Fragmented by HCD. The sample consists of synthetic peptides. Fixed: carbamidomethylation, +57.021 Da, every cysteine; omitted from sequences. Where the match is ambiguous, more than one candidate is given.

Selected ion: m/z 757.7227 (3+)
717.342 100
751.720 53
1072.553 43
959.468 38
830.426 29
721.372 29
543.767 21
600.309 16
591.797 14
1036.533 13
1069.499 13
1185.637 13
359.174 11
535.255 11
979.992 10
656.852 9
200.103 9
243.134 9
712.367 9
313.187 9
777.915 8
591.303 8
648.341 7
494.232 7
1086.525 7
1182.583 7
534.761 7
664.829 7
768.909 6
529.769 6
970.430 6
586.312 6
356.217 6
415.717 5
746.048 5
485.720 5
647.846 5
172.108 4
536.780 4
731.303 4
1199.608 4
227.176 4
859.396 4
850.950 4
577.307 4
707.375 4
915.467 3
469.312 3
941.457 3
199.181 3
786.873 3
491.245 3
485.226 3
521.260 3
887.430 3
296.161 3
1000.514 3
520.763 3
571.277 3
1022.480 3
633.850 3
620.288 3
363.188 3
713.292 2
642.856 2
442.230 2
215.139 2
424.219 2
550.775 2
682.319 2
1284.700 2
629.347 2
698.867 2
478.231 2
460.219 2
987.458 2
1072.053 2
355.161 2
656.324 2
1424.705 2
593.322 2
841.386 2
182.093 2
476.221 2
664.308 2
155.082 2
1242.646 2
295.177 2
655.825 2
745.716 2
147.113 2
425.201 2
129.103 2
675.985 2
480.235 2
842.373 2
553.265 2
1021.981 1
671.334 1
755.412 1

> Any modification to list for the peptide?
No, none.

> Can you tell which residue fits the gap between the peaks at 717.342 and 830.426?
The separation is 113.084, consistent with leucine or isoleucine (L/I) at residue mass 113.084.

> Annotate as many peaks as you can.
147.113 → y1
363.188 → y3
491.245 → y4
620.288 → y5
717.342 → y6
359.174 → y6 2+
830.426 → y7
415.717 → y7 2+
959.468 → y8
480.235 → y8 2+
1072.553 → y9
536.780 → y9 2+
1185.637 → y10
593.322 → y10 2+
1284.700 → y11
642.856 → y11 2+
850.950 → y14 2+
915.467 → y15 2+
979.992 → y16 2+
1036.533 → y17 2+
1072.053 → y18 2+
200.103 → b2
313.187 → b3
442.230 → b4
571.277 → b5
731.303 → b6
859.396 → b7
987.458 → b8
494.232 → b8 2+
1086.525 → b9
543.767 → b9 2+
1199.608 → b10
600.309 → b10 2+
656.852 → b11 2+
721.372 → b12 2+
777.915 → b13 2+
129.103 → y1-H2O
941.457 → y8-H2O
633.850 → y11-H2O 2+
182.093 → b2-H2O
295.177 → b3-H2O
296.161 → b3-NH3
424.219 → b4-H2O
425.201 → b4-NH3
553.265 → b5-H2O
713.292 → b6-H2O
841.386 → b7-H2O
842.373 → b7-NH3
970.430 → b8-NH3
485.226 → b8-H2O 2+
485.720 → b8-NH3 2+
1069.499 → b9-NH3
534.761 → b9-H2O 2+
535.255 → b9-NH3 2+
1182.583 → b10-NH3
591.303 → b10-H2O 2+
591.797 → b10-NH3 2+
647.846 → b11-H2O 2+
648.341 → b11-NH3 2+
1424.705 → b12-NH3
712.367 → b12-H2O 2+
768.909 → b13-H2O 2+
172.108 → a2
751.720 → prec-H2O 3+
199.181 → internal-IL-CO
215.139 → internal-IE-CO
227.176 → internal-IL
243.134 → internal-IE
355.161 → internal-PEQ
356.217 → internal-ILE
469.312 → internal-KQVI

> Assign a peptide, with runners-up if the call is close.
* QAIEECKQVILELPEQSEK - high, 99%

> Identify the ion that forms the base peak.
m/z 717.342: y6, the last 6 residues (PEQSEK), charge 1+.

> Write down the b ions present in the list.
b2, b3, b4, b5, b6, b7, b8, b9, b10, b11, b12 and b13.